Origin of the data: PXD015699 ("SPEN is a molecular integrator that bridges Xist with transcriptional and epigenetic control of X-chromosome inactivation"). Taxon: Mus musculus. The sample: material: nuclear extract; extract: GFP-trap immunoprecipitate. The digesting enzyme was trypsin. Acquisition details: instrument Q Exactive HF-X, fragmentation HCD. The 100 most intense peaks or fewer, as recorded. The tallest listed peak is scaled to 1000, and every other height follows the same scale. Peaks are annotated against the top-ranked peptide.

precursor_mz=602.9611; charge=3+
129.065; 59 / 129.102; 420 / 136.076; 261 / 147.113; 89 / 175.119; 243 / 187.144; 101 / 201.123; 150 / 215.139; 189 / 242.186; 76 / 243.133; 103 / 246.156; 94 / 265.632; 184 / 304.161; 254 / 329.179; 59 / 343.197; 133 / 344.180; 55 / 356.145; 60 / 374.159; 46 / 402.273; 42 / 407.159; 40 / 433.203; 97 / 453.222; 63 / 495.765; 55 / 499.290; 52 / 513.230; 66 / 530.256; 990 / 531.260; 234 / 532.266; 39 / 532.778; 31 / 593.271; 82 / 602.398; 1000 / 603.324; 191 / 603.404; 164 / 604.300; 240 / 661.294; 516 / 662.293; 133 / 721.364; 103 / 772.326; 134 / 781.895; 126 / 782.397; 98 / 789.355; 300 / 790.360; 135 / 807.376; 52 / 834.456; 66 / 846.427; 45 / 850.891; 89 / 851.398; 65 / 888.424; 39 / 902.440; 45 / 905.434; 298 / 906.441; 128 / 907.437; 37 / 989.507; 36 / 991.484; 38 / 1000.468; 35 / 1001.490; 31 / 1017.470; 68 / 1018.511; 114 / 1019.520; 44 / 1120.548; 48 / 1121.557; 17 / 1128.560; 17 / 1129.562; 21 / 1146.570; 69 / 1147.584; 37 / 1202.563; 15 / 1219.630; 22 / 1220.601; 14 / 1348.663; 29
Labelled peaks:
* 175.119 = y1
* 304.161 = y2
* 433.203 = y3
* 530.256 = y4
* 265.632 = y4++
* 661.294 = y5
* 789.355 = y6
* 902.440 = y7
* 1017.470 = y8
* 242.186 = b2
* 499.290 = b4
* 905.434 = b7
* 453.222 = b7++
* 1018.511 = b8
* 1146.570 = b9
* 513.230 = y4-NH3
* 772.326 = y6-NH3
* 1001.490 = b8-NH3
* 1128.560 = b9-H2O
* 356.145 = internal-PEE
* 407.159 = internal-YQD
* 136.076 = imm. Y
* 531.260 = y4 isotope
* 532.266 = y4 2nd isotope
* 662.293 = y5 isotope
* 790.360 = y6 isotope
* 906.441 = b7 isotope
* 907.437 = b7 2nd isotope
* 1019.520 = b8 isotope
* 1129.562 = b9-H2O isotope
Candidates:
  LKEQYQDLQMPEER | fairly confident
Mods: none
Formula: C77H123N21O27S
Mass error: -0.2 ppm
Share of listed intensity explained: 53%
Backbone bonds with an ion: 10 of 13
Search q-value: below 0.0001
Order not fixed by the main ion series: L1-K2, E3-Q4, Y5-Q6